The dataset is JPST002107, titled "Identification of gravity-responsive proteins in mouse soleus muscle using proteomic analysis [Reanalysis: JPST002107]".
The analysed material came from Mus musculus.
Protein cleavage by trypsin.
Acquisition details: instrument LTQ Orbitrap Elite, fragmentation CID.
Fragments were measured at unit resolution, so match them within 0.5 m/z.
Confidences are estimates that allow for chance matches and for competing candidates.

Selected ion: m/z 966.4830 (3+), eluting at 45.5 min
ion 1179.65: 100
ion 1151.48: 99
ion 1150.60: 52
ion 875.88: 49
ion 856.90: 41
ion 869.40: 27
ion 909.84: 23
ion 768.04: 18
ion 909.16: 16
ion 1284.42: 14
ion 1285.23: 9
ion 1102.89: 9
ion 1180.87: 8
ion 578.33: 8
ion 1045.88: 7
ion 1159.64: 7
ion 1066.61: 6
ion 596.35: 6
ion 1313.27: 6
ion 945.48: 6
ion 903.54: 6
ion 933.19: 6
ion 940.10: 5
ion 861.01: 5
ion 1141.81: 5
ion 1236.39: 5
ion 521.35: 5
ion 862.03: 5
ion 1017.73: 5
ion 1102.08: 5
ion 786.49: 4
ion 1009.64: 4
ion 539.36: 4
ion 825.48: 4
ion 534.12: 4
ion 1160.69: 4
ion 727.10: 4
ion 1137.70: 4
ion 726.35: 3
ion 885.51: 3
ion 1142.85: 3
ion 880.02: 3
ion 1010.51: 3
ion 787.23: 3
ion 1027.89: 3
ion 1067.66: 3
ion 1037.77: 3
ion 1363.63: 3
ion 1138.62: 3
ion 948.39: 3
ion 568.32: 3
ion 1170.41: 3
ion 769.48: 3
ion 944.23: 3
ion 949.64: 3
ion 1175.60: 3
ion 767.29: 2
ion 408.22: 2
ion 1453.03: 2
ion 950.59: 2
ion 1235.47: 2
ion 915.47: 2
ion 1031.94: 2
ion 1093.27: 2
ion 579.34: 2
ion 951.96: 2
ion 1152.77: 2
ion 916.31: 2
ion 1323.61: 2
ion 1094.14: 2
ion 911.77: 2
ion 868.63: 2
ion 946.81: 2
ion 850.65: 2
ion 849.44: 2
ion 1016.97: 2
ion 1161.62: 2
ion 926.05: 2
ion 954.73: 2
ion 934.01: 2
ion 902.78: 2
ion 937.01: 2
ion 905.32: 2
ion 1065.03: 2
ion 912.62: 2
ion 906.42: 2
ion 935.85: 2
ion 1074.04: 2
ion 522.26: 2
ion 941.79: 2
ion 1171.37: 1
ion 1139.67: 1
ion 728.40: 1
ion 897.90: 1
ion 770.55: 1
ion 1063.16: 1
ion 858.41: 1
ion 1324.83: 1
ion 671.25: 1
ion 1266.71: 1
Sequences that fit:
  GLTGPIGPPGPAGAN[Deamidated]GEKGEVGPPGPSGSTGAR, 0.55
Measured neutral mass: 2896.427 Da
Fragment ions:
y27++	1179.65
y26++	1151.48
y31+++	909.84
y26+++	768.04
y25++	1102.89
b7-H2O	578.33
b7	596.35
b6	539.36
b20++	880.02
b27++	1175.60
b5-H2O	408.22
b7-H2O M+1	579.34